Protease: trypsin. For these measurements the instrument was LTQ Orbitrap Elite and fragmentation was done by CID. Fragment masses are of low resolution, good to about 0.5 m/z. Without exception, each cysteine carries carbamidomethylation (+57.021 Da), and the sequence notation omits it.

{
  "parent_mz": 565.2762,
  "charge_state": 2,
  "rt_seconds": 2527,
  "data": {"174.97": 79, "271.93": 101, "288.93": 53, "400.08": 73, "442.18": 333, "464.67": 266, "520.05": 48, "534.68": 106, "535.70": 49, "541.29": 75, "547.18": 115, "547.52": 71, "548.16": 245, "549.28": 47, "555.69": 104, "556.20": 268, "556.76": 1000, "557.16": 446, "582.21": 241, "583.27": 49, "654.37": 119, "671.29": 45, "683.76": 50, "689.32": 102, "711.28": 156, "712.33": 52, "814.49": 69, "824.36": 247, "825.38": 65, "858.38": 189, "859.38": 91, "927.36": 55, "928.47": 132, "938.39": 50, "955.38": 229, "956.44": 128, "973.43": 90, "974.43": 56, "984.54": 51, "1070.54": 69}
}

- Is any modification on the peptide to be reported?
  No, there is none to report.

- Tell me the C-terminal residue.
  R = arginine.

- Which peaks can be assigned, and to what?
  174.97 is y1, 271.93 is b2, 548.16 is b4, 549.28 is b4 13C, 556.76 is precursor-H2O++, 557.16 is precursor-NH3++, 582.21 is y4, 583.27 is y4 13C, 711.28 is y5 or b5, 824.36 is b6, 825.38 is b6 13C, 858.38 is y6, 859.38 is y6 13C, 927.36 is a7, 938.39 is b7-NH3, 955.38 is b7, 956.44 is b7 13C, 973.43 is y7, 974.43 is y7 13C

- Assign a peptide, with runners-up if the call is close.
  RDFEYLMR [99%]